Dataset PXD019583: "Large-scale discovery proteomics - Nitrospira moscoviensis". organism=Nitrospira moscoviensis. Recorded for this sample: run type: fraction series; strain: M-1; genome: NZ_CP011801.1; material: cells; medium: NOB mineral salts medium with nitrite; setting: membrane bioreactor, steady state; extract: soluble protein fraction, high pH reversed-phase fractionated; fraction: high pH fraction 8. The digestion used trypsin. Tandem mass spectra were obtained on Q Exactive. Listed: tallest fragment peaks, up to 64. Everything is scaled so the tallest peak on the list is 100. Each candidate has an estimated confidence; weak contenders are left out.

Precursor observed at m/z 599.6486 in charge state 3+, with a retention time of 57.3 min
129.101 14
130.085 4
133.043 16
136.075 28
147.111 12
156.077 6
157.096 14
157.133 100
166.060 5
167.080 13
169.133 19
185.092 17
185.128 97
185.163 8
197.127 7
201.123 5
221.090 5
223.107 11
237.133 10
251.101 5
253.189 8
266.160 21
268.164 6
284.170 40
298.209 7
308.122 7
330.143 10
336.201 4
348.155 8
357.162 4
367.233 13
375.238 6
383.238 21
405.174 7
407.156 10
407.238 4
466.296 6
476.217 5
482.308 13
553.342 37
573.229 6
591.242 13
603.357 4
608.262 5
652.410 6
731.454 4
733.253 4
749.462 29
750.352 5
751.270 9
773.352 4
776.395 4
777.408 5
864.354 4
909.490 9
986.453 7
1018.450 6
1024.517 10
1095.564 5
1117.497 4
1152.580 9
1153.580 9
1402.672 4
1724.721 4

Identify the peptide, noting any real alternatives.
ALLPSYGADC(cam)PVAVVHK [almost certain, 99%]

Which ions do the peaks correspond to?
147.111: y(1); 284.170: y(2); 383.238: y(3); 482.308: y(4); 553.342: y(5); 652.410: y(6); 749.462: y(7); 375.238: y(7)²⁺; 909.490: y(8); 1024.517: y(9); 1095.564: y(10); 1152.580: y(11); 1402.672: y(13); 185.128: b(2); 298.209: b(3); 129.101: y(1)-H2O; 130.085: y(1)-NH3; 266.160: y(2)-H2O; 157.133: a(2); 157.096: internal-PS-CO; 167.080: internal-PS-H2O; 169.133: internal-PV-CO; 185.092: internal-PS; 197.127: internal-PV; 221.090: internal-YG; 223.107: internal-SY-CO; 237.133: internal-VH; 251.101: internal-SY; 268.164: internal-PVA; 308.122: internal-SYG; 330.143: internal-PSY-H2O; 336.201: internal-VVH; 348.155: internal-PSY; 367.233: internal-PVAV; 405.174: internal-PSYG; 407.156: internal-YGAD; 407.238: internal-AVVH; 466.296: internal-PVAVV; 591.242: internal-PSYGAD; 603.357: internal-PVAVVH; 133.043: immonium C(cam); 136.075: immonium Y; 1153.580: y(11)+i

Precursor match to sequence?
Expected m/z 599.6503; deviation -2.8 ppm.